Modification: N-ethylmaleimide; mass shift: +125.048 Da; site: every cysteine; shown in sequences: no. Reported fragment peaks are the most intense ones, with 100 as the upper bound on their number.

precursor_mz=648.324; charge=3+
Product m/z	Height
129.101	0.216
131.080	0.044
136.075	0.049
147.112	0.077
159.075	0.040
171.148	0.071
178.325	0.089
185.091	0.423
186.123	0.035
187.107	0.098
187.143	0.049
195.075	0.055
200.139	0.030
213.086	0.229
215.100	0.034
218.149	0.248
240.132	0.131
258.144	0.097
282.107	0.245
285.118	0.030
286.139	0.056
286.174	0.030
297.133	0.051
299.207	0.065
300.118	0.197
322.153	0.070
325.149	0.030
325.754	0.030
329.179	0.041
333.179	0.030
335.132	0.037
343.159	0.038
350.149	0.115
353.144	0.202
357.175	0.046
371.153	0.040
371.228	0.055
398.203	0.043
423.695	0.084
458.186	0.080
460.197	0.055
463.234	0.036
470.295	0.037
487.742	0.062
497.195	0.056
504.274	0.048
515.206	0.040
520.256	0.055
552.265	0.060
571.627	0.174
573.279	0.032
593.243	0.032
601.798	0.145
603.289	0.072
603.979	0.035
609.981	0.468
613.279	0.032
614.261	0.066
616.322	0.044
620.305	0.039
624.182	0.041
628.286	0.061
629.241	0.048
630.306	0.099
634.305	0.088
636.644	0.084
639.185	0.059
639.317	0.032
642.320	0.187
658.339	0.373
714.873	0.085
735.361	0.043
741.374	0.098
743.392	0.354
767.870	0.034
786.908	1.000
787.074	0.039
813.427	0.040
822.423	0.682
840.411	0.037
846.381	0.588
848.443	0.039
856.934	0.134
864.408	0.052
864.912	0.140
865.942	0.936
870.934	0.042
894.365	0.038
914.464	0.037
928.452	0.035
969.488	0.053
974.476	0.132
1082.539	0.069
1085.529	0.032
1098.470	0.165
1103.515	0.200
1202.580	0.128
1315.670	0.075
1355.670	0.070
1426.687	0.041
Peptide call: DPSASGILVEKPDATEDAK (very high)
Modifications: none | Elemental formula: C82H135N21O33 | Theoretical neutral mass: 1941.9531 Da | Bond coverage: 15 of 18 | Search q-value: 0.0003 | Observed mass: 1941.950 Da | Residues the ladder does not order: P12-D13, A14-E16
Ion assignments: {"y15++": 786.908, "y17++": 865.942, "y16++": 822.423, "y8": 846.381, "y18+++": 609.981, "a2": 185.091, "y12++": 658.339, "y14++": 743.392, "y2": 218.149, "b3-H2O": 282.107, "b2": 213.086, "y1-H2O": 129.101, "b4-H2O": 353.144, "y10": 1103.515, "b3": 300.118, "parent-H2O+++": 642.320, "y11++": 601.798, "y17-H2O++": 856.934, "y9": 974.476, "int(EK-H2O)": 240.132, "y11": 1202.580, "b8": 741.374, "int(EK)": 258.144, "y6": 634.305, "y13++": 714.873, "y8++": 423.695, "b5": 458.186, "y1": 147.112, "y12": 1315.670, "y9++": 487.742, "b7": 628.286, "y10++": 552.265, "b6-H2O": 497.195, "int(SGIL)": 371.228, "b2-H2O": 195.075, "b10": 969.488, "int(PDATED)": 629.241, "int(SA-CO)": 131.080, "int(ASGI)": 329.179, "b6": 515.206, "int(SA)": 159.075, "b4": 371.153, "y16-H2O++": 813.427, "a4": 343.159, "int(LVEK)": 470.295, "y18++": 914.464, "y3": 333.179, "y2-H2O": 200.139}

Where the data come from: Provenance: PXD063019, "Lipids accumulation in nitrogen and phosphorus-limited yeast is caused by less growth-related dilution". The study's record names Yarrowia lipolytica and Rhodotorula toruloides. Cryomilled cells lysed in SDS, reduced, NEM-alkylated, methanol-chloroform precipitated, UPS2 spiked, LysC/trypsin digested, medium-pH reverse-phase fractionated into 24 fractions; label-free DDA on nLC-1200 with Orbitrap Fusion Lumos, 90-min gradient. Protein digestion was performed with trypsin. Spectra were acquired by HCD fragmentation.